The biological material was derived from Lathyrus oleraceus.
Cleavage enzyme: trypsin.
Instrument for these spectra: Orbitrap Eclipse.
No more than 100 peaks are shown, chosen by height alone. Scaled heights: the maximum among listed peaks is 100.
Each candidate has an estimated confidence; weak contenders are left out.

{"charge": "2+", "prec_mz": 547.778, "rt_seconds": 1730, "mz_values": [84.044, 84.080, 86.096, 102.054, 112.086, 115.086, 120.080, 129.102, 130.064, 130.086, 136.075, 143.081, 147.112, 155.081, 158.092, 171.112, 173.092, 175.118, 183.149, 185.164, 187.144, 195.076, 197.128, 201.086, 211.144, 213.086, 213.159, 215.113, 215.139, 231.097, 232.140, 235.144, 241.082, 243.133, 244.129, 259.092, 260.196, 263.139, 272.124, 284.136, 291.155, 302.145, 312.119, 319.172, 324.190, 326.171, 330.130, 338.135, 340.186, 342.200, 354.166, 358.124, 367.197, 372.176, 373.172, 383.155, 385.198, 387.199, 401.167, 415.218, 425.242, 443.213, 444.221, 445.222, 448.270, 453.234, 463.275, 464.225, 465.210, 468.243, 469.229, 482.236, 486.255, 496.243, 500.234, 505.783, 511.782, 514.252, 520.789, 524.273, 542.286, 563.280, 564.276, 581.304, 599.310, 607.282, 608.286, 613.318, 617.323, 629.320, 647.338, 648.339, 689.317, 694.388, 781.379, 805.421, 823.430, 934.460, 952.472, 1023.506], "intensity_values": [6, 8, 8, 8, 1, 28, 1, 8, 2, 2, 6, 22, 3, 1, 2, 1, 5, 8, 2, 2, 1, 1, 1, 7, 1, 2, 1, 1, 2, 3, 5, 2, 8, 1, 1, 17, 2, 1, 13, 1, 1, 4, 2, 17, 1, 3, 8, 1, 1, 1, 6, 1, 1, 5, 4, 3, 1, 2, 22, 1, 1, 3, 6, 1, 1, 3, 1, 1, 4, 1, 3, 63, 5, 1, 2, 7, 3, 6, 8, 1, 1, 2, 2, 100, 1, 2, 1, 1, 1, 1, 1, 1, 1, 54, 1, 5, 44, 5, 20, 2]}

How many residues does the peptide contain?
It has 10 residues.

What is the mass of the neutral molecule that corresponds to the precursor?
Multiplying (m/z − 1.00728) by 2 gives a neutral mass of 1093.541 Da.

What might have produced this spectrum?
#1 AAEEIVYSGR (prob. 99%)

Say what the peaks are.
imm E-H2O 84.044
imm L/I 86.096
imm E 102.054
imm R-NH3 112.086
a2 115.086
imm Y 136.075
b2 143.081
y1-NH3 158.092
AE-CO internal 173.092
y1 175.118
IV-CO internal 185.164
AE internal 201.086
IV internal 213.159
y2-NH3 215.113
EI-CO internal 215.139
EE-CO internal 231.097
y2 232.140
VY-CO internal 235.144
EE-H2O internal 241.082
EI internal 243.133
a3 244.129
EE internal 259.092
VY internal 263.139
b3 272.124
y5++ 291.155
y3-NH3 302.145
AEE-H2O internal 312.119
y3 319.172
EIV-H2O internal 324.190
AEE internal 330.130
EIV internal 342.200
EEI-H2O internal 354.166
EEI internal 372.176
a4 373.172
b4-H2O 383.155
b4 401.167
AEEI internal 443.213
y4-H2O 464.225
y4-NH3 465.210
y4 482.236
a5 486.255
b5-H2O 496.243
b5 514.252
y5-NH3 564.276
y5 581.304
b6 613.318
y6 694.388
y7-H2O 805.421
y7 823.430
y8-H2O 934.460
y8 952.472
y9 1023.506

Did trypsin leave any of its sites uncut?
The peptide contains none.

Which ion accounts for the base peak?
m/z 581.304, ion y5, the last 5 residues (VYSGR), charge 1+.